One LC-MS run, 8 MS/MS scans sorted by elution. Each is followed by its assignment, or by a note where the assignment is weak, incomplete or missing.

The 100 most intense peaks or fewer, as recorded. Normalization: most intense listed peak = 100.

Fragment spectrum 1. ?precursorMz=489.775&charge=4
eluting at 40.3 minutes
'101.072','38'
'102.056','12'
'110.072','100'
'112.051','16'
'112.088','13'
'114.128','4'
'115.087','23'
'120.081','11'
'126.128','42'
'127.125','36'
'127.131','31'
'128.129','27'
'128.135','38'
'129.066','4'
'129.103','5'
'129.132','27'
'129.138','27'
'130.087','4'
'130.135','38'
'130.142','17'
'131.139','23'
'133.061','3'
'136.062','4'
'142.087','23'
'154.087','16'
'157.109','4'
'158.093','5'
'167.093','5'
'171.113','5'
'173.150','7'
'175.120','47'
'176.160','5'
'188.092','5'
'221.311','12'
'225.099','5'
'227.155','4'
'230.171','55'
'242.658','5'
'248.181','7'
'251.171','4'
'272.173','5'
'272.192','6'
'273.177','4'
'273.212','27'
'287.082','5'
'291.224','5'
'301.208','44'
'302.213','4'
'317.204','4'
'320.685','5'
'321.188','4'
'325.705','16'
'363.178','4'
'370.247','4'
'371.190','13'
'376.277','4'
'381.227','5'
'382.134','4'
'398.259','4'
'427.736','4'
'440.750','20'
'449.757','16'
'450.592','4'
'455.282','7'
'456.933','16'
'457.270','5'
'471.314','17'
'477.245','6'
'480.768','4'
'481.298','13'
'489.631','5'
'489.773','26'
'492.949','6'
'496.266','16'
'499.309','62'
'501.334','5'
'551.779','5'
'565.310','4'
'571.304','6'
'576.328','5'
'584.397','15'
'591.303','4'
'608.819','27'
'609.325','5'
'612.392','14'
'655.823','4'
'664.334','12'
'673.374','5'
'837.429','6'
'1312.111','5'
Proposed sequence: [+229.1629]-APTIQPQHSHEAVRR
Probability correct: 99%
Competing matches: none found
Modifications: a TMT 6/10/11-plex tag on the N-terminus | Source protein: Protein FAM131B (Fam131b, Q3TY60) | Measured neutral mass: 1955.071 Da
Peaks accounted for:
m/z 175.12: y1
m/z 501.33: y4
m/z 251.17: y4^2+
m/z 427.74: y7^2+
m/z 496.27: y8^2+
m/z 608.82: y10^2+
m/z 301.21: b1
m/z 398.26: b2
m/z 499.31: b3
m/z 612.39: b4
m/z 157.11: y1-18
m/z 158.09: y1-17
m/z 242.66: y4-17^2+
m/z 837.43: y7-17
m/z 551.78: y9-17^2+
m/z 664.33: y11-17^2+
m/z 481.30: b3-18
m/z 273.21: a1
m/z 471.31: a3
m/z 584.40: a4
m/z 489.77: p^4+
m/z 171.11: AV internal
m/z 225.10: HS internal
m/z 363.18: PQH internal
m/z 101.07: immonium Q
m/z 102.06: immonium E
m/z 110.07: immonium H
m/z 112.09: immonium R-17
m/z 230.17: tag ion
m/z 126.13: reporter
m/z 127.13: reporter
m/z 127.13: reporter
m/z 128.13: reporter
m/z 128.14: reporter
m/z 129.13: reporter
m/z 129.14: reporter
m/z 130.14: reporter
m/z 130.14: reporter
m/z 131.14: reporter
m/z 302.21: b1 isotope
m/z 609.33: y10^2+ isotope

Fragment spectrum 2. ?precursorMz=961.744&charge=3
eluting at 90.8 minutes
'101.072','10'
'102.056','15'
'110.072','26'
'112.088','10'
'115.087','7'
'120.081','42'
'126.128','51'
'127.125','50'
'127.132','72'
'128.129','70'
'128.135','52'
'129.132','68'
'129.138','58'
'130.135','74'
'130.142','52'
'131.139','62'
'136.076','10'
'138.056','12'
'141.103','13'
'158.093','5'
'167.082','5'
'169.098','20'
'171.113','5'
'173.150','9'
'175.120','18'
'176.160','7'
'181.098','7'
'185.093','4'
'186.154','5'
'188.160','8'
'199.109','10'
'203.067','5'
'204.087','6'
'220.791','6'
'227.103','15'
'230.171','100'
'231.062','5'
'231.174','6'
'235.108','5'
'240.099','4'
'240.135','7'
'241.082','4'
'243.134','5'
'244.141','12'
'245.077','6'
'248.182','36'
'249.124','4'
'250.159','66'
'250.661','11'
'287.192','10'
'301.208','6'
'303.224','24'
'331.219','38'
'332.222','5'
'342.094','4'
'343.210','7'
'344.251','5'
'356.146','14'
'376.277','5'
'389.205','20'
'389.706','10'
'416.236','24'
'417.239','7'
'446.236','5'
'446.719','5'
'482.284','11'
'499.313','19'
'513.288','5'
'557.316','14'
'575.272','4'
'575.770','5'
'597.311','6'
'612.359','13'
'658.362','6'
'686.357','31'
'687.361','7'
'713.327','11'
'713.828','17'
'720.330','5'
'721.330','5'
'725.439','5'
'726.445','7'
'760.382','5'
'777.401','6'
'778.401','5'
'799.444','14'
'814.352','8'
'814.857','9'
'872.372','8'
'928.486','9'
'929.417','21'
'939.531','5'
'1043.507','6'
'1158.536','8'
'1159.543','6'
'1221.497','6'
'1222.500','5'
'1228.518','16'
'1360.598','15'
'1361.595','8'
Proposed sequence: [+229.1629]-TPEELEDDSDFEQEDYDVRS[+79.9663]R
Probability correct: 99%
Competing matches: none found
Modifications: a TMT 6/10/11-plex tag on the N-terminus and phosphorylation on S20 | Source protein: Catenin alpha-2 (Ctnna2, Q61301) | Measured neutral mass: 2882.210 Da
Peaks accounted for:
m/z 175.12: y1
m/z 331.22: b1
m/z 557.32: b3
m/z 686.36: b4
m/z 799.44: b5
m/z 928.49: b6
m/z 1043.51: b7
m/z 1158.54: b8
m/z 1360.60: b10
m/z 158.09: y1-17
m/z 244.14: y2-98
m/z 499.31: y4-98
m/z 250.16: y4-98^2+
m/z 777.40: y6-98
m/z 389.21: y6-98^2+
m/z 446.72: y7-98^2+
m/z 575.27: y9-98^2+
m/z 713.33: y11-98^2+
m/z 814.35: y13-98^2+
m/z 303.22: a1
m/z 658.36: a4
m/z 356.15: PEE internal
m/z 101.07: immonium Q
m/z 102.06: immonium E
m/z 112.09: immonium R-17
m/z 120.08: immonium F
m/z 136.08: immonium Y
m/z 230.17: tag ion
m/z 126.13: reporter
m/z 127.13: reporter
m/z 127.13: reporter
m/z 128.13: reporter
m/z 128.14: reporter
m/z 129.13: reporter
m/z 129.14: reporter
m/z 130.14: reporter
m/z 130.14: reporter
m/z 131.14: reporter
m/z 231.17: tag ion isotope
m/z 250.66: y4-98^2+ isotope
m/z 332.22: b1 isotope
m/z 389.71: y6-98^2+ isotope
m/z 575.77: y9-98^2+ isotope
m/z 687.36: b4 isotope
m/z 713.83: y11-98^2+ isotope
m/z 778.40: y6-98 isotope
m/z 814.86: y13-98^2+ isotope
m/z 1159.54: b8 isotope
m/z 1361.60: b10 isotope

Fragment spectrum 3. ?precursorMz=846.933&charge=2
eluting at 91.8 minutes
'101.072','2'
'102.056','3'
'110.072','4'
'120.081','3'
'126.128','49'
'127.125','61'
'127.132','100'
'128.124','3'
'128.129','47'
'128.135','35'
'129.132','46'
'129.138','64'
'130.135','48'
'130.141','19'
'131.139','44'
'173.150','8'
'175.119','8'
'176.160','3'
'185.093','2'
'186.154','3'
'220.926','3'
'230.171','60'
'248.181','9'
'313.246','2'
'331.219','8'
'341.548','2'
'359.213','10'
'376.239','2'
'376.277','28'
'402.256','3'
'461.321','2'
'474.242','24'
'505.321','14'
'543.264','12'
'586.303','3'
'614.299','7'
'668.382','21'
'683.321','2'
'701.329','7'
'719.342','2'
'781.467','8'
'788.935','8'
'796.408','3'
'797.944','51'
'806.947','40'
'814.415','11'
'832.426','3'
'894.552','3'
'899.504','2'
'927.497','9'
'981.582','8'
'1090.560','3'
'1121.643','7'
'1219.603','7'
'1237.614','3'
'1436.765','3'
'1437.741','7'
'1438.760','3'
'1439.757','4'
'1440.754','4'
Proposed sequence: [+229.1629]-EDS[+79.9663]ASLLYEK[+229.1629]
Probability correct: 95%
Competing matches: none found
Modifications: a TMT 6/10/11-plex tag on the N-terminus, phosphorylation on S3 and a TMT 6/10/11-plex tag on K10 | Source protein: Microtubule-associated serine/threonine-protein kinase 4 (Mast4, Q811L6) | Measured neutral mass: 1691.851 Da
Peaks accounted for:
m/z 376.28: y1
m/z 505.32: y2
m/z 668.38: y3
m/z 781.47: y4
m/z 894.55: y5
m/z 981.58: y6
m/z 359.21: b1
m/z 474.24: b2
m/z 1121.64: y8-98
m/z 543.26: b3-98
m/z 614.30: b4-98
m/z 701.33: b5-98
m/z 814.42: b6-98
m/z 927.50: b7-98
m/z 1090.56: b8-98
m/z 331.22: a1
m/z 797.94: p-98^2+
m/z 102.06: immonium E
m/z 230.17: tag ion
m/z 126.13: reporter
m/z 127.13: reporter
m/z 127.13: reporter
m/z 128.12: reporter
m/z 128.13: reporter
m/z 128.14: reporter
m/z 129.13: reporter
m/z 129.14: reporter
m/z 130.14: reporter
m/z 130.14: reporter
m/z 131.14: reporter

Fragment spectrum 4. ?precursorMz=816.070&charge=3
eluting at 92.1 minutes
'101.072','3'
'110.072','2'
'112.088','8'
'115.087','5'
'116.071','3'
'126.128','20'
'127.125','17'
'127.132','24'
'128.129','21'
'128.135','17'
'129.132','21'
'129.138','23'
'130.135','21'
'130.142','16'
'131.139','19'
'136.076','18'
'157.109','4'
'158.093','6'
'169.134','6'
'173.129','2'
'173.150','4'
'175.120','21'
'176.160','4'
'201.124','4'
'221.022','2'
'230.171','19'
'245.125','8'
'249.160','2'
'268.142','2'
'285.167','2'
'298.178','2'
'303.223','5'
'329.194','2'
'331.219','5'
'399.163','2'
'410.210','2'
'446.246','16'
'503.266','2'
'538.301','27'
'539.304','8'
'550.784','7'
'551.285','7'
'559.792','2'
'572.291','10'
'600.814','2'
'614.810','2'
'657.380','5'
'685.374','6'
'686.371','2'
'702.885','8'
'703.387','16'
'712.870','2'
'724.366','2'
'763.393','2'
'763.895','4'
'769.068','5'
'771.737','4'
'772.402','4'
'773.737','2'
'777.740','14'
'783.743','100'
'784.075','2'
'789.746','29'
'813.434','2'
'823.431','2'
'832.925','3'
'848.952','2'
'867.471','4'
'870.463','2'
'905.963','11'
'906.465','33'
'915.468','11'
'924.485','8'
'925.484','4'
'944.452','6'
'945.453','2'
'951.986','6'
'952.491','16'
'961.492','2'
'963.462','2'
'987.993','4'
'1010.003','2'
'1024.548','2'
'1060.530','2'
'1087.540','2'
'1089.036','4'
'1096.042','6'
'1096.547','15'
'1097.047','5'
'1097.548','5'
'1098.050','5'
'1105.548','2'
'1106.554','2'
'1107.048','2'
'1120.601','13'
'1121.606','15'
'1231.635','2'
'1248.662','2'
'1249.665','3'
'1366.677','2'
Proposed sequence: [+229.1629]-TDGSIS[+79.9663]GDRQPVTVADYISR
Probability correct: 70%
Competing matches: [+229.1629]-TDGS[+79.9663]ISGDRQPVTVADYISR (30%)
Source protein: RNA-binding protein FXR2 (Fxr2, Q9WVR4) | Measured neutral mass: 2445.188 Da
Peaks accounted for, assuming the first:
m/z 175.12: y1
m/z 538.30: y4
m/z 724.37: y6
m/z 823.43: y7
m/z 924.49: y8
m/z 1120.60: y10
m/z 1248.66: y11
m/z 702.89: y12^2+
m/z 331.22: b1
m/z 446.25: b2
m/z 503.27: b3
m/z 703.39: b5
m/z 157.11: y1-18
m/z 158.09: y1-17
m/z 245.13: y2-17
m/z 906.47: y8-18
m/z 1231.64: y11-17
m/z 963.46: y17-18^2+
m/z 951.99: y18-98^2+
m/z 572.29: b4-18
m/z 685.37: b5-18
m/z 772.40: b6-98
m/z 944.45: b8-98
m/z 550.78: b9-98^2+
m/z 614.81: b10-98^2+
m/z 712.87: b12-98^2+
m/z 763.39: b13-98^2+
m/z 905.96: b16-98^2+
m/z 303.22: a1
m/z 173.13: SI-28 internal
m/z 201.12: SI internal
m/z 285.17: RQ internal
m/z 298.18: PVT internal
m/z 101.07: immonium Q
m/z 112.09: immonium R-17
m/z 136.08: immonium Y
m/z 230.17: tag ion
m/z 126.13: reporter
m/z 127.13: reporter
m/z 127.13: reporter
m/z 128.13: reporter
m/z 128.14: reporter
m/z 129.13: reporter
m/z 129.14: reporter
m/z 130.14: reporter
m/z 130.14: reporter
m/z 131.14: reporter
m/z 539.30: y4 isotope
m/z 551.29: b9-98^2+ isotope
m/z 925.48: y8 isotope
m/z 945.45: b8-98 isotope
m/z 1121.61: y10 isotope
m/z 1249.67: y11 isotope

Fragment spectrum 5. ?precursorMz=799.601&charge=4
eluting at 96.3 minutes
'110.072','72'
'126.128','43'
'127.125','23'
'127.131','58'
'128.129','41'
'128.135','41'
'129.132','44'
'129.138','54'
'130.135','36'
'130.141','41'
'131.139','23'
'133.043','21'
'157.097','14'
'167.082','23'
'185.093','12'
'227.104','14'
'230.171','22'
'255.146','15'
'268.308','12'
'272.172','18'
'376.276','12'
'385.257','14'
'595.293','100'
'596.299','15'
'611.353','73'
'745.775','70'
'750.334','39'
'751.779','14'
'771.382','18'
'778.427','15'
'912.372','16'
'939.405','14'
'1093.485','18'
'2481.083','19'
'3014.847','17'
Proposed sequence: [+229.1629]-SYDPSC[+57.0215]PGHWT[+79.9663]PEAPSSGTTC[+57.0215]PELPR
Probability correct: 90%
Competing matches: none found
Modifications: a TMT 6/10/11-plex tag on the N-terminus, carbamidomethylation on C6, phosphorylation on T11 and carbamidomethylation on C21 | Source protein: Nucleolar protein 3 (Nol3, Q9D1X0) | Measured neutral mass: 3194.375 Da
Peaks accounted for:
m/z 272.17: y2
m/z 385.26: y3
m/z 611.35: y5
m/z 771.38: y6
m/z 595.29: b3
m/z 939.41: b6
m/z 1093.49: b8
m/z 912.37: b13^2+
m/z 255.15: y2-17
m/z 750.33: b11-98^2+
m/z 157.10: PS-28 internal
m/z 167.08: PS-18 internal
m/z 185.09: PS internal
m/z 227.10: PE internal
m/z 110.07: immonium H
m/z 133.04: immonium C(cam)
m/z 230.17: tag ion
m/z 126.13: reporter
m/z 127.13: reporter
m/z 127.13: reporter
m/z 128.13: reporter
m/z 128.14: reporter
m/z 129.13: reporter
m/z 129.14: reporter
m/z 130.14: reporter
m/z 130.14: reporter
m/z 131.14: reporter
m/z 596.30: b3 isotope

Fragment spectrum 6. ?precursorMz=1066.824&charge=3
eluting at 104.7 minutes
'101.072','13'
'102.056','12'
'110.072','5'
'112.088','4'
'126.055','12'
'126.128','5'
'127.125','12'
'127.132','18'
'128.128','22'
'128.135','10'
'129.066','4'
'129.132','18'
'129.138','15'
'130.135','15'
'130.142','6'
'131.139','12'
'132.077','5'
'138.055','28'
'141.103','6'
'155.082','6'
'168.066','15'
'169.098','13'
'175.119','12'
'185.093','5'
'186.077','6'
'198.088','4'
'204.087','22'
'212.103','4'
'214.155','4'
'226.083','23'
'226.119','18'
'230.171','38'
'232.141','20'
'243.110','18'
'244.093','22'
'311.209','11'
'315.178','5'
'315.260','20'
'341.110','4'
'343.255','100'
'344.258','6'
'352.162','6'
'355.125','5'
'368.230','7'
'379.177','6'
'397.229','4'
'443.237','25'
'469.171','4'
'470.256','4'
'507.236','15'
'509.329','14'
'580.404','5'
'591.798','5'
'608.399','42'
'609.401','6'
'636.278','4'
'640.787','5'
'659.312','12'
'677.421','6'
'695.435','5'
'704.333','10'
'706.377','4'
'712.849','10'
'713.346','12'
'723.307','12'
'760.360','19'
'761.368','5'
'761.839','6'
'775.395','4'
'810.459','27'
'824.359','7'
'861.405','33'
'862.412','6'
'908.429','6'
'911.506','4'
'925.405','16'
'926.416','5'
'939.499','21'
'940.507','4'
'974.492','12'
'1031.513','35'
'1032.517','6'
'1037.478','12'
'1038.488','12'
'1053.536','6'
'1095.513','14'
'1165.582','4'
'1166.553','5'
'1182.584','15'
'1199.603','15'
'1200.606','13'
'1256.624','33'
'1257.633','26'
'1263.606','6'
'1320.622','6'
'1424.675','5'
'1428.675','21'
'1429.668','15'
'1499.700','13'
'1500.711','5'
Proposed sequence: [+229.1629]-LPS[+79.9663]VSDENENQLAGDGPAGLTTSEGAM[+15.9949]GR
Probability correct: 99%
Competing matches: none found
Modifications: a TMT 6/10/11-plex tag on the N-terminus, phosphorylation on S3 and oxidation on M27 | Source protein: Consortin (Cnst, Q8CBC4) | Measured neutral mass: 3197.450 Da
Peaks accounted for:
m/z 175.12: y1
m/z 232.14: y2
m/z 379.18: y3
m/z 507.24: y5
m/z 636.28: y6
m/z 723.31: y7
m/z 824.36: y8
m/z 925.41: y9
m/z 1038.49: y10
m/z 1095.51: y11
m/z 1166.55: y12
m/z 1263.61: y13
m/z 1320.62: y14
m/z 343.26: b1
m/z 706.38: b4
m/z 908.43: b6
m/z 1037.48: b7
m/z 315.18: y3-64
m/z 443.24: y5-64
m/z 659.31: y7-64
m/z 760.36: y8-64
m/z 861.41: y9-64
m/z 974.49: y10-64
m/z 1031.51: y11-64
m/z 1199.60: y13-64
m/z 1256.62: y14-64
m/z 1428.68: y16-64
m/z 509.33: b3-98
m/z 608.40: b4-98
m/z 695.44: b5-98
m/z 775.40: b5-18
m/z 810.46: b6-98
m/z 939.50: b7-98
m/z 1053.54: b8-98
m/z 1182.58: b9-98
m/z 315.26: a1
m/z 226.12: GPA internal
m/z 244.09: AGD internal
m/z 101.07: immonium Q
m/z 102.06: immonium E
m/z 112.09: immonium R-17
m/z 230.17: tag ion
m/z 126.13: reporter
m/z 127.13: reporter
m/z 127.13: reporter
m/z 128.13: reporter
m/z 128.14: reporter
m/z 129.13: reporter
m/z 129.14: reporter
m/z 130.14: reporter
m/z 130.14: reporter
m/z 131.14: reporter
m/z 344.26: b1 isotope
m/z 609.40: b4-98 isotope
m/z 761.37: y8-64 isotope
m/z 862.41: y9-64 isotope
m/z 926.42: y9 isotope
m/z 940.51: b7-98 isotope
m/z 1032.52: y11-64 isotope
m/z 1200.61: y13-64 isotope
m/z 1257.63: y14-64 isotope
m/z 1429.67: y16-64 isotope

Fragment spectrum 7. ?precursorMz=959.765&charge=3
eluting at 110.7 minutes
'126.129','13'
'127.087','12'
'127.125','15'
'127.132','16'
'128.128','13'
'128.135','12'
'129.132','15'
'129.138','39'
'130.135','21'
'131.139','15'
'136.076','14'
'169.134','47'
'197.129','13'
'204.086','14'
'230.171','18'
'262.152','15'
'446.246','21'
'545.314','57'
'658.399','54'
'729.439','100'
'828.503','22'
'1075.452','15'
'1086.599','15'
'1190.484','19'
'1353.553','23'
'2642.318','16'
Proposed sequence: [+229.1629]-SEVIAVEESGPVYDS[+79.9663]EDELEESR
Probability correct: 80%
Competing matches: [+229.1629]-SEVIAVEESGPVYDSEDELEES[+79.9663]R (10%)
Source protein: Capping protein inhibiting regulator of actin like (Cracdl, E9Q3M9) | Measured neutral mass: 2876.273 Da
Peaks accounted for, assuming the first:
m/z 262.15: y2
m/z 446.25: b2
m/z 545.31: b3
m/z 658.40: b4
m/z 729.44: b5
m/z 828.50: b6
m/z 1086.60: b8
m/z 1075.45: y9-98
m/z 1190.48: y10-98
m/z 1353.55: y11-98
m/z 169.13: PV-28 internal
m/z 197.13: PV internal
m/z 136.08: immonium Y
m/z 230.17: tag ion
m/z 126.13: reporter
m/z 127.13: reporter
m/z 127.13: reporter
m/z 128.13: reporter
m/z 128.14: reporter
m/z 129.13: reporter
m/z 129.14: reporter
m/z 130.14: reporter
m/z 131.14: reporter

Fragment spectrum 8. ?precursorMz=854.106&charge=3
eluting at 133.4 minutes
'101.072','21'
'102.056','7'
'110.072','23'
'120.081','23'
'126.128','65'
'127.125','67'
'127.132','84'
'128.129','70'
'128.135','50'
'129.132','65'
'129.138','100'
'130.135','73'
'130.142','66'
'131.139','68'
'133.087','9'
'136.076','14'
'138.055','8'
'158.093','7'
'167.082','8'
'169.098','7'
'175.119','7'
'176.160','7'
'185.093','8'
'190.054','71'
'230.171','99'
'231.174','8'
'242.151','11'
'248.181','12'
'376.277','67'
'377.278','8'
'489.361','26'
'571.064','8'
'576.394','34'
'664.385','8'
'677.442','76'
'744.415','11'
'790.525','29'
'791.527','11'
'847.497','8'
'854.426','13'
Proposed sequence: [+42.0106]-M[+15.9949]NS[+79.9663]SDEEK[+229.1629]QLQLITSLK[+229.1629]
Probability correct: 50%
Competing matches: [+42.0106]-M[+15.9949]NSS[+79.9663]DEEK[+229.1629]QLQLITSLK[+229.1629] (40%)
Source protein: Shootin-1 (Shtn1, Q8K2Q9) | Measured neutral mass: 2559.296 Da
Peaks accounted for, assuming the first:
m/z 376.28: y1
m/z 489.36: y2
m/z 576.39: y3
m/z 677.44: y4
m/z 790.53: y5
m/z 190.05: b1
m/z 242.15: QL internal
m/z 744.42: EEK[+229.1629]Q internal
m/z 101.07: immonium Q
m/z 102.06: immonium E
m/z 230.17: tag ion
m/z 126.13: reporter
m/z 127.13: reporter
m/z 127.13: reporter
m/z 128.13: reporter
m/z 128.14: reporter
m/z 129.13: reporter
m/z 129.14: reporter
m/z 130.14: reporter
m/z 130.14: reporter
m/z 131.14: reporter
m/z 231.17: tag ion isotope
m/z 377.28: y1 isotope
m/z 791.53: y5 isotope

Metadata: The sample under study is from Mus musculus. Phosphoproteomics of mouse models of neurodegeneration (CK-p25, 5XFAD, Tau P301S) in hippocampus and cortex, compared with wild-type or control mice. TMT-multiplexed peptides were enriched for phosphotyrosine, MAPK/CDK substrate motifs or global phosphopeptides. Experimental condition: method: TMT labelled, phosphopeptide enrichment, LC-MS/MS. The peptides result from digestion with trypsin. The spectra were recorded with HCD fragmentation.